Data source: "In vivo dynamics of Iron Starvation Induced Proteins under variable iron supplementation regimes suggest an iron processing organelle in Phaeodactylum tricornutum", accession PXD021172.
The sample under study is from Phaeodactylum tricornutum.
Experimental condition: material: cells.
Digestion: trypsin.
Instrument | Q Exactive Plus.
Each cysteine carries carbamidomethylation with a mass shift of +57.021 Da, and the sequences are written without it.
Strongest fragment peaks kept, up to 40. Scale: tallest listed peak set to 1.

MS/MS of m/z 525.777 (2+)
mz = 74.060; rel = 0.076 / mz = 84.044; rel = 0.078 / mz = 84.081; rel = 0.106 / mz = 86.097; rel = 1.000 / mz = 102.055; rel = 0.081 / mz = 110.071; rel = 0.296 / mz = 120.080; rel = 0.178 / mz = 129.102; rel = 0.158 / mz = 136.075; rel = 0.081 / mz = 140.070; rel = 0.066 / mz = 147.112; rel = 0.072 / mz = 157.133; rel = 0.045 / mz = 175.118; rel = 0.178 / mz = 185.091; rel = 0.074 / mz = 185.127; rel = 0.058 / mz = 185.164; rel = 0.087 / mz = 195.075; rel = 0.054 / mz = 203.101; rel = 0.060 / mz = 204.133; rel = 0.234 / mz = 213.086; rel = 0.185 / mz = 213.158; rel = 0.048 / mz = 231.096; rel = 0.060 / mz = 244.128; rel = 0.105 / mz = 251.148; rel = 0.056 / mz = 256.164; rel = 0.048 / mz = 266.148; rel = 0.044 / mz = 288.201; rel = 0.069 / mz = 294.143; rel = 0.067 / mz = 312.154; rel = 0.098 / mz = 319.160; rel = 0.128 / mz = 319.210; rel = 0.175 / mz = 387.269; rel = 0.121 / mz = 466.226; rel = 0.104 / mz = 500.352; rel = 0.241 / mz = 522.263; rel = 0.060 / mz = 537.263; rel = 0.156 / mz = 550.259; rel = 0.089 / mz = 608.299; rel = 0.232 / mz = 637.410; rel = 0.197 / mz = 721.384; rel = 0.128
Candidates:
- ETVLAAFDGK	99%
Chemical formula: C47H75N11O16; Calculated monoisotopic mass: 1049.5393 Da; Backbone bonds with an ion: 8 of 9; Protein: NAD(P)-binding domain-containing protein (PTTT1_LOCUS37925, A0A8J9X9U8); Position in protein: 212-221; Neutral mass: 1049.539 Da
Peaks accounted for:
* 74.060 = imm T
* 84.044 = imm E-18
* 84.081 = imm K-17
* 86.097 = imm L/I
* 102.055 = a1
* 120.080 = imm F
* 129.102 = y1-18
* 147.112 = y1
* 157.133 = int. LA-28
* 185.127 = int. LA
* 185.164 = int. VL-28
* 203.101 = a2
* 204.133 = y2
* 213.086 = b2-18
* 213.158 = int. VL
* 231.096 = b2
* 256.164 = int. LAA
* 312.154 = b3-18
* 319.160 = y3
* 466.226 = y4
* 537.263 = y5
* 608.299 = y6
* 721.384 = y7